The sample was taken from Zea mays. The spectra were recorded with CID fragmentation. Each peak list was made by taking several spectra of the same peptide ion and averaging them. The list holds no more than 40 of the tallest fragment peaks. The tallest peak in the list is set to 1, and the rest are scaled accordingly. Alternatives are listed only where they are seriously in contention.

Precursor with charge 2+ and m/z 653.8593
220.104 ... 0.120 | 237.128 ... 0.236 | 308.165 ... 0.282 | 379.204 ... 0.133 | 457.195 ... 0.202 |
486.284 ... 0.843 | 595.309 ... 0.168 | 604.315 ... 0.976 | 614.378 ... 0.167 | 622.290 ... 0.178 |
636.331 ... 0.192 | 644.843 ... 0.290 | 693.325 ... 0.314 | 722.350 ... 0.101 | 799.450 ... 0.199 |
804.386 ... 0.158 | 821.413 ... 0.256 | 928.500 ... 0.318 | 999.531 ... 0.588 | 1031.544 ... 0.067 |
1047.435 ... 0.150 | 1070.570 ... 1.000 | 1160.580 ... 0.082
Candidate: VHAAENAKPLEK
Chance of being right: 0.99
Modifications: none; Elemental formula: C57H95N17O18; Monoisotopic mass: 1305.7041 Da; Backbone bonds with an ion: 10 of 11; Order taken from the database: P9-L10
Labelled peaks:
y10: 1070.570
y11++: 604.315
y4: 486.284
y9: 999.531
y8: 928.500
b7: 693.325
precursor-H2O++: 644.843
b3: 308.165
b8: 821.413
b2: 237.128
y7: 799.450
b6: 622.290
y11-H2O++: 595.309
y5: 614.378
b8-NH3: 804.386
b4: 379.204
b11: 1160.580
b10: 1031.544